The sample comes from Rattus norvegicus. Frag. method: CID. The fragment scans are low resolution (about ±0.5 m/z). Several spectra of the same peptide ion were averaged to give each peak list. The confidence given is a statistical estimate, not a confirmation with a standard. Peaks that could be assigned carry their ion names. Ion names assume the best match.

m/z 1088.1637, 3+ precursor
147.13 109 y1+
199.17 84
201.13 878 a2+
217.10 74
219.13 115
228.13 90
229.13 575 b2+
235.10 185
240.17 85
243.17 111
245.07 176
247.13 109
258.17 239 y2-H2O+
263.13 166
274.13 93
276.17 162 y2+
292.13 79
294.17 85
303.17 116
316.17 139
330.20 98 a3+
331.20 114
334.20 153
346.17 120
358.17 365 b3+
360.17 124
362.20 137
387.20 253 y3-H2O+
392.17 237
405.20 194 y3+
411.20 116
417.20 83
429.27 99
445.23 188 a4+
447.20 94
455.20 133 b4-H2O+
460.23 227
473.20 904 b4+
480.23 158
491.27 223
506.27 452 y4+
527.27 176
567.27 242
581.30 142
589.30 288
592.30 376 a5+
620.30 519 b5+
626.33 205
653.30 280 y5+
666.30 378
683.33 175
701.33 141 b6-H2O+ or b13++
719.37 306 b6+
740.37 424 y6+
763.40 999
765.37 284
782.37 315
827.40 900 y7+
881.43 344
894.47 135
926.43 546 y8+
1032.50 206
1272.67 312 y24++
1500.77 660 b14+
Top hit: DIEDFVQSSGEHGVVVFSLGSM(+15.99)VSSM(+15.99)TEEK (confidence 99%)
Mods: oxidation on M22 and oxidation on M26
Theoretical neutral mass: 3261.4693 Da
Matched intensity: 55%
Bond coverage: 14 of 29
Protein: UDP-glucuronosyltransferase 2B37 (Ugt2b37, P19488)
Residues: 292-321
Residues the ladder does not order: D1-I2, Q7-V14, V15-M22